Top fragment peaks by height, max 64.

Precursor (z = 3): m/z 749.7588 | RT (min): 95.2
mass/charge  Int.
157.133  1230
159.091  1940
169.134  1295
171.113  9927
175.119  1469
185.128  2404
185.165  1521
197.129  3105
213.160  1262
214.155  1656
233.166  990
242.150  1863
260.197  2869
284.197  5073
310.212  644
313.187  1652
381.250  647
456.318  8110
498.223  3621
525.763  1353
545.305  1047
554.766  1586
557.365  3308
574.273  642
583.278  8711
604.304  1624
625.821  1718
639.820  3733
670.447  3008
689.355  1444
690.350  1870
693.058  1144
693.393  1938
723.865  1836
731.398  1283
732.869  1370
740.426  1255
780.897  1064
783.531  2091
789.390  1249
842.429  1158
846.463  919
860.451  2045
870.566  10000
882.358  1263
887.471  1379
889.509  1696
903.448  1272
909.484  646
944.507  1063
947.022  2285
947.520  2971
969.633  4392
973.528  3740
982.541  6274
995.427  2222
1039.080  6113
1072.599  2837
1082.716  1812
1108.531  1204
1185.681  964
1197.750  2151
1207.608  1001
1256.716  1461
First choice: AVLADDKEAHDLVSLLTPVIK (prob. 0.99)
PTMs: none; Chemical formula: C101H171N25O32; Cleavages seen: 14 of 20; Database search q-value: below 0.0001; Protein: 3-methylmercaptopropionyl-CoA dehydrogenase (Pden_2868, A1B608); Organism: Paracoccus denitrificans; Residues the ladder does not order: A1-V2, D6-E8, A9-H10, P18-V19, I20-K21
Annotation: y8 (870.566), b2 (171.113), b11^2 (583.278), y4 (456.318), y18^2 (982.541), y19^2 (1039.080), b3 (284.197), y9 (969.633), y18-H2O^2 (973.528), b12^2 (639.820), y5 (557.365), internal PV (197.129), y6 (670.447), y17^2 13C (947.520), y2 (260.197), internal LA (185.128), y17^2 (947.022), y11 (1197.750), y7 (783.531), y19^3 13C (693.393), b14-H2O^2 (723.865), y10 (1082.716), y16^2 (889.509), internal VL-CO (185.165), b13^2 (689.355), b17-H2O^2 (887.471), b14^2 (732.869), b10^2 (525.763), internal PV-CO (169.134), internal VL (213.160), internal LA-CO (157.133), b8 (842.429), y19^3 (693.058), b15-NH3^2 (780.897), internal PVI (310.212), b11-H2O^2 (574.273)

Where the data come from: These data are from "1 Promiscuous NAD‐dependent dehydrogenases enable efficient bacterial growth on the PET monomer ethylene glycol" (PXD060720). Source organism: Paracoccus denitrificans SD1. Sample details: material: cells. Digestion of the proteins employed trypsin. Spectra from Orbitrap Exploris 480, fragmentation method HCD.